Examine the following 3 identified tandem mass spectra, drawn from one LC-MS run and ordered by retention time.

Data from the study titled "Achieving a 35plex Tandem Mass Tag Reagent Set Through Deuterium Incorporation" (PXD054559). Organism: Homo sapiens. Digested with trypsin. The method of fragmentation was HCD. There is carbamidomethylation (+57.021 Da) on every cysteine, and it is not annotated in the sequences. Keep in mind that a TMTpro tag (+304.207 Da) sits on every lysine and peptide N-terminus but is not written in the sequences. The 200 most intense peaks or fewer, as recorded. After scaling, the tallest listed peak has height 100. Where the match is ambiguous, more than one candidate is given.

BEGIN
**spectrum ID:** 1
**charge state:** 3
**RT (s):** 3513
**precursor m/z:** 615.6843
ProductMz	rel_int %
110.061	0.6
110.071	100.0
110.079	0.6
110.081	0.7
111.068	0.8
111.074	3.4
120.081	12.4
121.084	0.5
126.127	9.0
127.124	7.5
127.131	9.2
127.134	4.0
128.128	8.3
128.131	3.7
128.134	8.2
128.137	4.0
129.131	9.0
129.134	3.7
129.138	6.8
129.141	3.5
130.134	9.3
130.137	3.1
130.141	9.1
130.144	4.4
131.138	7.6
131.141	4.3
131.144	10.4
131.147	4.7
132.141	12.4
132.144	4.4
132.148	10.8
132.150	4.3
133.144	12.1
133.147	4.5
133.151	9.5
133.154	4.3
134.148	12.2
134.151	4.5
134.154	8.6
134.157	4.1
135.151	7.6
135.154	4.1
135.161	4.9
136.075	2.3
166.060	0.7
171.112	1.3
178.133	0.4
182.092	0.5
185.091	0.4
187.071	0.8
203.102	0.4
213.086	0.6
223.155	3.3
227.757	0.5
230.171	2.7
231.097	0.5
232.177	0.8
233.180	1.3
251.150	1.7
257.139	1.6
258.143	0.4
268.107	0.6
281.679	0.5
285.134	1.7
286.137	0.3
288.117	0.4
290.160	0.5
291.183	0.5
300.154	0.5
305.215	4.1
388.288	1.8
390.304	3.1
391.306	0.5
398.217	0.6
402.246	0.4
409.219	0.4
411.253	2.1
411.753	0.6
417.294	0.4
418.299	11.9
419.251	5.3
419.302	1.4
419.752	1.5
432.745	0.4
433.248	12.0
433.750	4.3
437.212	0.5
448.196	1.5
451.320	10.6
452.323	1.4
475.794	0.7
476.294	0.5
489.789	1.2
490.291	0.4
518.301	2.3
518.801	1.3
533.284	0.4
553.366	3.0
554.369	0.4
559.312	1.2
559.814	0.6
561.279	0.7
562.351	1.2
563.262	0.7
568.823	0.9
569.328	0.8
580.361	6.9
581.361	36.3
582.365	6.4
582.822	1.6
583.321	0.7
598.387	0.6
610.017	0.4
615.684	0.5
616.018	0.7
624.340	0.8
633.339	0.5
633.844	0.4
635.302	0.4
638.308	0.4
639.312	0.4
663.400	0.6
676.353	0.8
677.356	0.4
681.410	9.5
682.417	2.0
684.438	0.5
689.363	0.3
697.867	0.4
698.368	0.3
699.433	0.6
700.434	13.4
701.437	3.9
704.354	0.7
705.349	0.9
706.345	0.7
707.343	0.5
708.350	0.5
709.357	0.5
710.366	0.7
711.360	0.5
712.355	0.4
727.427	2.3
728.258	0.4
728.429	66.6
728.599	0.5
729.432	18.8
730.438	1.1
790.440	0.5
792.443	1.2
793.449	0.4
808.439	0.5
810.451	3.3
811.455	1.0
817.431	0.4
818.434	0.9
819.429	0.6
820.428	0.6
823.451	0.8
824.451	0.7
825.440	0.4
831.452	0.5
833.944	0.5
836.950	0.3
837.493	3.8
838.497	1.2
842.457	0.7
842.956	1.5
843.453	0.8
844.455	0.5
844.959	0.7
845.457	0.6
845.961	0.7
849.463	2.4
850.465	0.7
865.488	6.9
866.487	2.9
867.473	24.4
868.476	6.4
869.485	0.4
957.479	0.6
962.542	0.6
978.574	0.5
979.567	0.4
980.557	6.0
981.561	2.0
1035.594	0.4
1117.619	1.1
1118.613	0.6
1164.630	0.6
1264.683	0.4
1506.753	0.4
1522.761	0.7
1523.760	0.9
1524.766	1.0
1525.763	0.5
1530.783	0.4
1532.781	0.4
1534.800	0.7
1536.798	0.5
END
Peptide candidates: {"LYFHIGETEK": "firm, 99%"}
Modifications: only the fixed ones
Calculated monoisotopic mass: 1844.0329 Da
Bonds covered: 9 of 9
Precursor neutral mass: 1844.031 Da
Assigned peaks: 451.320: y1, 580.361: y2, 681.410: y3, 810.451: y4, 867.473: y5, 980.557: y6, 1117.619: y7, 559.312: y7 2+, 1264.683: y8, 418.299: b1, 581.361: b2, 728.429: b3, 865.488: b4, 433.248: b4 2+, 978.574: b5, 489.789: b5 2+, 1035.594: b6, 518.301: b6 2+, 1164.630: b7, 582.822: b7 2+, 633.339: b8 2+, 697.867: b9 2+, 562.351: y2-H2O, 281.679: y2-H2O 2+, 663.400: y3-H2O, 792.443: y4-H2O, 849.463: y5-H2O, 962.542: y6-H2O, 624.340: b8-H2O 2+, 390.304: a1, 553.366: a2, 700.434: a3, 837.493: a4, 615.684: precursor 3+, 171.112: int(IG), 187.071: int(GE), 203.102: int(ET-CO), 213.086: int(ET-H2O), 223.155: int(HI-CO), 231.097: int(ET), 251.150: int(HI), 257.139: int(FH-CO), 285.134: int(FH), 288.117: int(GET), 300.154: int(IGE), 398.217: int(FHI), 437.212: int(HIGE), 448.196: int(YFH), 561.279: int(YFHI), 110.071: immonium H, 120.081: immonium F, 136.075: immonium Y, 305.215: intact tag, 126.127: reporter, 127.124: reporter, 127.131: reporter, 127.134: reporter, 128.128: reporter, 128.131: reporter, 128.134: reporter, 128.137: reporter, 129.131: reporter, 129.134: reporter, 129.138: reporter, 129.141: reporter, 130.134: reporter, 130.137: reporter, 130.141: reporter, 130.144: reporter, 131.138: reporter, 131.141: reporter, 131.144: reporter, 131.147: reporter, 132.141: reporter, 132.144: reporter, 132.148: reporter, 132.150: reporter, 133.144: reporter, 133.147: reporter, 133.151: reporter, 133.154: reporter, 134.148: reporter, 134.151: reporter, 134.154: reporter, 134.157: reporter, 135.151: reporter, 135.154: reporter, 135.161: reporter, 121.084: immonium F iso1, 258.143: int(FH-CO) iso1, 286.137: int(FH) iso1, 391.306: a1 iso1, 419.302: b1 iso1, 433.750: b4 2+ iso1, 452.323: y1 iso1, 490.291: b5 2+ iso1, 518.801: b6 2+ iso1, 554.369: a2 iso1, 559.814: y7 2+ iso1, 582.365: b2 iso1, 583.321: b7 2+ iso1, 616.018: precursor 3+ iso1, 633.844: b8 2+ iso1, 682.417: y3 iso1, 698.368: b9 2+ iso1, 701.437: a3 iso1, 729.432: b3 iso1, 730.438: b3 iso2, 793.449: y4-H2O iso1, 811.455: y4 iso1, 838.497: a4 iso1, 850.465: y5-H2O iso1, 866.487: b4 iso1, 868.476: y5 iso1, 869.485: y5 iso2, 981.561: y6 iso1, 1118.613: y7 iso1

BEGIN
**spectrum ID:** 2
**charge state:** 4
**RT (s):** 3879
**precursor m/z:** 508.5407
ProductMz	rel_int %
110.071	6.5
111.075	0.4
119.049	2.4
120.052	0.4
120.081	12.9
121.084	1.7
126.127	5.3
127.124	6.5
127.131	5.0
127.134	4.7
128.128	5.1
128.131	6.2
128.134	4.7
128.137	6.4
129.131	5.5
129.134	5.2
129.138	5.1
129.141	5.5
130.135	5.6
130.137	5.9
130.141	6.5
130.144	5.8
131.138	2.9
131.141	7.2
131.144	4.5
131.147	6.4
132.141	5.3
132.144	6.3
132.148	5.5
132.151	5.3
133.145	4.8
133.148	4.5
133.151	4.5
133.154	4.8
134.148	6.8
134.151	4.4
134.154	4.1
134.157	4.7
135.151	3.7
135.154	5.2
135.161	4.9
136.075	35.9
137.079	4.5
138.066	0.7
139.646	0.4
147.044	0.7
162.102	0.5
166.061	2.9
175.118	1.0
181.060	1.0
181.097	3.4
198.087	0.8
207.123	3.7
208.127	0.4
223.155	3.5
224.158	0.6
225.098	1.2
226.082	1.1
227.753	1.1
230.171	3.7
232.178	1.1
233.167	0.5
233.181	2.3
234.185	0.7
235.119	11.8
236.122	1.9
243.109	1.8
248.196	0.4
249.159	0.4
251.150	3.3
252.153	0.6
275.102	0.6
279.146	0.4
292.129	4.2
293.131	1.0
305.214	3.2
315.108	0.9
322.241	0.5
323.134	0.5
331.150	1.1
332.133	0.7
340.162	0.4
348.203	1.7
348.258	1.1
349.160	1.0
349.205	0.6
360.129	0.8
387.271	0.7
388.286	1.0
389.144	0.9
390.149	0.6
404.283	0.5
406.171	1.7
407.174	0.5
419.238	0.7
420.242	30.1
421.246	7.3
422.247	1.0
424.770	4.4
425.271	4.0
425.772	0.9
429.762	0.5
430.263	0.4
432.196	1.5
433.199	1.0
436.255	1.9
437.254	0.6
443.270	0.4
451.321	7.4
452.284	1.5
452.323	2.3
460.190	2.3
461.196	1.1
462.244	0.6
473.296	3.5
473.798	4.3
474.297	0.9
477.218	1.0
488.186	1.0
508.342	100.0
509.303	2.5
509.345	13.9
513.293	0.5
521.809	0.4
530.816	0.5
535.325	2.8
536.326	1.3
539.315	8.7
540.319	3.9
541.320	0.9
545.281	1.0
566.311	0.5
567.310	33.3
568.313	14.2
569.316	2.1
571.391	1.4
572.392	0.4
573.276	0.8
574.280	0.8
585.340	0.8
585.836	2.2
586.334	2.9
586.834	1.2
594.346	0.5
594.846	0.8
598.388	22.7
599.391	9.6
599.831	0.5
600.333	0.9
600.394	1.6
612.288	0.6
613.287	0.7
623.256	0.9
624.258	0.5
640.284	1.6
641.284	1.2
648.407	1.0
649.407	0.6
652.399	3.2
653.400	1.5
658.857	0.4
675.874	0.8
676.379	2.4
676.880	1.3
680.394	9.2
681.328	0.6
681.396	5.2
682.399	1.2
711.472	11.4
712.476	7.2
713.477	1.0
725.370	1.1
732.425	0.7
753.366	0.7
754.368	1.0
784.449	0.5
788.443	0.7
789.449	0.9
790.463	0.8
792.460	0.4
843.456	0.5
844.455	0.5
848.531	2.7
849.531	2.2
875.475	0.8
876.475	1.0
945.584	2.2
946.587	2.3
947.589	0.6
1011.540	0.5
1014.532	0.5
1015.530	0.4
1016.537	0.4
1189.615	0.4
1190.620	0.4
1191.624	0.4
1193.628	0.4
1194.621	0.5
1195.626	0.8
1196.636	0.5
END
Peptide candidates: {"DFIYQNPHIFK picked at isotope +1": "firm, 99%"}
Modifications: only the fixed ones
Calculated monoisotopic mass: 2029.1282 Da
Bonds covered: 9 of 10
Precursor neutral mass: 2030.134 Da (M+1 peak)
Assigned peaks: 451.321: y1, 598.388: y2, 711.472: y3, 848.531: y4, 424.770: y4 2+, 945.584: y5, 473.296: y5 2+, 594.346: y7 2+, 675.874: y8 2+, 732.425: y9 2+, 420.242: b1, 567.310: b2, 680.394: b3, 843.456: b4, 521.809: y6-NH3 2+, 585.836: y7-NH3 2+, 539.315: a2, 652.399: a3, 207.123: int(PH-CO), 223.155: int(HI-CO), 235.119: int(PH), 243.109: int(QN), 251.150: int(HI), 292.129: int(YQ), 340.162: int(QNP), 348.203: int(PHI), 349.160: int(NPH), 406.171: int(YQN), 462.244: int(NPHI), 477.218: int(QNPH), 110.071: immonium H, 120.081: immonium F, 136.075: immonium Y, 305.214: intact tag, 126.127: reporter, 127.124: reporter, 127.131: reporter, 127.134: reporter, 128.128: reporter, 128.131: reporter, 128.134: reporter, 128.137: reporter, 129.131: reporter, 129.134: reporter, 129.138: reporter, 129.141: reporter, 130.135: reporter, 130.137: reporter, 130.141: reporter, 130.144: reporter, 131.138: reporter, 131.141: reporter, 131.144: reporter, 131.147: reporter, 132.141: reporter, 132.144: reporter, 132.148: reporter, 132.151: reporter, 133.145: reporter, 133.148: reporter, 133.151: reporter, 133.154: reporter, 134.148: reporter, 134.151: reporter, 134.154: reporter, 134.157: reporter, 135.151: reporter, 135.154: reporter, 135.161: reporter, 111.075: immonium H iso1, 121.084: immonium F iso1, 137.079: immonium Y iso1, 208.127: int(PH-CO) iso1, 224.158: int(HI-CO) iso1, 236.122: int(PH) iso1, 252.153: int(HI) iso1, 293.131: int(YQ) iso1, 349.205: int(PHI) iso1, 407.174: int(YQN) iso1, 421.246: b1 iso1, 422.247: b1 iso2, 425.271: y4 2+ iso1, 425.772: y4 2+ iso2, 452.323: y1 iso1, 473.798: y5 2+ iso1, 474.297: y5 2+ iso2, 540.319: a2 iso1, 541.320: a2 iso2, 568.313: b2 iso1, 569.316: b2 iso2, 586.334: y7-NH3 2+ iso1, 586.834: y7-NH3 2+ iso2, 594.846: y7 2+ iso1, 599.391: y2 iso1, 600.394: y2 iso2, 653.400: a3 iso1, 676.379: y8 2+ iso1, 676.880: y8 2+ iso2, 681.396: b3 iso1, 682.399: b3 iso2, 712.476: y3 iso1, 713.477: y3 iso2, 844.455: b4 iso1, 849.531: y4 iso1, 946.587: y5 iso1, 947.589: y5 iso2

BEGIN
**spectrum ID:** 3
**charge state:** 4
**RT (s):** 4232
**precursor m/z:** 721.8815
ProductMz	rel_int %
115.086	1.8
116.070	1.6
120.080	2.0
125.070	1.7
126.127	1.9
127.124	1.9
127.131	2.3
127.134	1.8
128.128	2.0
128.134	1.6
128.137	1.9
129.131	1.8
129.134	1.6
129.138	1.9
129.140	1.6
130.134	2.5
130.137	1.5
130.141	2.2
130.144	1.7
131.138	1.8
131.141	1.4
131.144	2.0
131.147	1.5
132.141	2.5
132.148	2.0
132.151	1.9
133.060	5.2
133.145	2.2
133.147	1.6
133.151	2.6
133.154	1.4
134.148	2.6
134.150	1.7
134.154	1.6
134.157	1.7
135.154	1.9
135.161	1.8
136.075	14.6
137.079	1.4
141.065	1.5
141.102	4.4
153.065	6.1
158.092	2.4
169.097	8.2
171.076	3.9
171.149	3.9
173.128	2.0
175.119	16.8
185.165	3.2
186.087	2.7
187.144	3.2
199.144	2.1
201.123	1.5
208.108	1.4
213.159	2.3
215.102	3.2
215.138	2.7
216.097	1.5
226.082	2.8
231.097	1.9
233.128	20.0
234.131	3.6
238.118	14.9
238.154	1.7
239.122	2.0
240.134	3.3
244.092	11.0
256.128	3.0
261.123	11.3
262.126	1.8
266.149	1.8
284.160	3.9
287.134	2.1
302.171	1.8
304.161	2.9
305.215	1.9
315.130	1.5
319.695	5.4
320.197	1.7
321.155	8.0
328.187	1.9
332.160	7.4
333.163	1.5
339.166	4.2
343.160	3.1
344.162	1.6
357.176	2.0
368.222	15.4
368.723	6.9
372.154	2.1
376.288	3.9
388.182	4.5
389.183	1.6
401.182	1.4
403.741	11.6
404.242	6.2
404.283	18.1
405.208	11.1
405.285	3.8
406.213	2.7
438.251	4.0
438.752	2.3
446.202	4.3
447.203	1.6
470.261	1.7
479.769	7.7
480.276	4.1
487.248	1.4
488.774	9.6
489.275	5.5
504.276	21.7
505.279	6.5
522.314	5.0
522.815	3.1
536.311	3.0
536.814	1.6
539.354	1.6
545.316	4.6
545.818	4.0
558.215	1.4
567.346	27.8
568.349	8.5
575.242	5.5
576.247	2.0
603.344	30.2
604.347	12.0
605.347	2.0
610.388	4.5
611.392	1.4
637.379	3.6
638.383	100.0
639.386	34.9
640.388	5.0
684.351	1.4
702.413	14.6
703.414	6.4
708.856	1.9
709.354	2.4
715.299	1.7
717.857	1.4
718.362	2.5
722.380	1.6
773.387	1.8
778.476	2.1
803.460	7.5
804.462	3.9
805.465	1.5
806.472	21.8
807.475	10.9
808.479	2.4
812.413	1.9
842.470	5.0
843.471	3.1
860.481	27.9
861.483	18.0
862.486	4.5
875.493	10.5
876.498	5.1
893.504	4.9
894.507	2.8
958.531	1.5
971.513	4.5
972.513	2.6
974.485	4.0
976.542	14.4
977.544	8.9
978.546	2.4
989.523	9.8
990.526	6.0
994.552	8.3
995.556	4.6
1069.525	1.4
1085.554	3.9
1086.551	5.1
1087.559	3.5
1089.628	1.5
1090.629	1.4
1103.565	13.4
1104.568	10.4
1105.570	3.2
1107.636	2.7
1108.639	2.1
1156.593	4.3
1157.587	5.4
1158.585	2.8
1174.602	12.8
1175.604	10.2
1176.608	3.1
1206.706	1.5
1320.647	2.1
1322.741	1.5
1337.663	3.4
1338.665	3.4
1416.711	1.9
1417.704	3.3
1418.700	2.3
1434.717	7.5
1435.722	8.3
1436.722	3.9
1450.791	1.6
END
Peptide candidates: {"VYAPASTLVDQPYANEGTVVVTER picked at isotope +1": "firm, 98%"}
Modifications: only the fixed ones
Calculated monoisotopic mass: 2882.4986 Da
Bonds covered: 21 of 23
Precursor neutral mass: 2883.497 Da (M+1 peak)
Assigned peaks: 175.119: y1, 304.161: y2, 405.208: y3, 504.276: y4, 603.344: y5, 702.413: y6, 803.460: y7, 860.481: y8, 989.523: y9, 1103.565: y10, 1174.602: y11, 1337.663: y12, 1434.717: y13, 717.857: y13 2+, 404.283: b1, 567.346: b2, 638.383: b3, 806.472: b5, 893.504: b6, 994.552: b7, 1107.636: b8, 1206.706: b9, 158.092: y1-NH3, 287.134: y2-NH3, 388.182: y3-NH3, 487.248: y4-NH3, 842.470: y8-H2O, 971.513: y9-H2O, 1085.554: y10-H2O, 1086.551: y10-NH3, 1156.593: y11-H2O, 1157.587: y11-NH3, 1320.647: y12-NH3, 1416.711: y13-H2O, 1417.704: y13-NH3, 708.856: y13-H2O 2+, 709.354: y13-NH3 2+, 773.387: y14-NH3 2+, 875.493: b6-H2O, 976.542: b7-H2O, 1089.628: b8-H2O, 376.288: a1, 539.354: a2, 610.388: a3, 778.476: a5, 141.102: int(AP-CO), 169.097: int(AP), 171.149: int(VV-CO), 173.128: int(TV-CO), 185.165: int(LV-CO), 186.087: int(AN), 187.144: int(TL-CO), 199.144: int(VV), 201.123: int(TV), 213.159: int(LV), 215.102: int(VD), 215.138: int(TL), 216.097: int(DQ-CO), 231.097: int(TE), 233.128: int(PY-CO), 238.118: int(PAS-H2O), 240.134: int(APA), 244.092: int(DQ), 256.128: int(PAS), 261.123: int(PY), 284.160: int(STL-H2O), 302.171: int(STL), 315.130: int(ANE), 328.187: int(LVD), 332.160: int(YAP), 343.160: int(VDQ), 357.176: int(PAST), 389.183: int(QPY), 446.202: int(PYAN), 470.261: int(PASTL), 575.242: int(PYANE), 136.075: immonium Y, 305.215: intact tag, 126.127: reporter, 127.124: reporter, 127.131: reporter, 127.134: reporter, 128.128: reporter, 128.134: reporter, 128.137: reporter, 129.131: reporter, 129.134: reporter, 129.138: reporter, 129.140: reporter, 130.134: reporter, 130.137: reporter, 130.141: reporter, 130.144: reporter, 131.138: reporter, 131.141: reporter, 131.144: reporter, 131.147: reporter, 132.141: reporter, 132.148: reporter, 132.151: reporter, 133.145: reporter, 133.147: reporter, 133.151: reporter, 133.154: reporter, 134.148: reporter, 134.150: reporter, 134.154: reporter, 134.157: reporter, 135.154: reporter, 135.161: reporter, 137.079: immonium Y iso1, 234.131: int(PY-CO) iso1, 239.122: int(PAS-H2O) iso1, 262.126: int(PY) iso1, 333.163: int(YAP) iso1, 344.162: int(VDQ) iso1, 405.285: b1 iso1, 406.213: y3 iso1, 447.203: int(PYAN) iso1, 505.279: y4 iso1, 568.349: b2 iso1, 576.247: int(PYANE) iso1, 604.347: y5 iso1, 605.347: y5 iso2, 611.392: a3 iso1, 639.386: b3 iso1, 640.388: b3 iso2, 703.414: y6 iso1, 718.362: y13 2+ iso1, 804.462: y7 iso1, 805.465: y7 iso2, 807.475: b5 iso1, 808.479: b5 iso2, 843.471: y8-H2O iso1, 861.483: y8 iso1, 862.486: y8 iso2, 876.498: b6-H2O iso1, 894.507: b6 iso1, 972.513: y9-H2O iso1, 977.544: b7-H2O iso1, 978.546: b7-H2O iso2, 990.526: y9 iso1, 995.556: b7 iso1, 1087.559: y10-NH3 iso1, 1090.629: b8-H2O iso1, 1104.568: y10 iso1, 1105.570: y10 iso2, 1108.639: b8 iso1, 1158.585: y11-NH3 iso1, 1175.604: y11 iso1, 1176.608: y11 iso2, 1338.665: y12 iso1, 1418.700: y13-NH3 iso1, 1435.722: y13 iso1, 1436.722: y13 iso2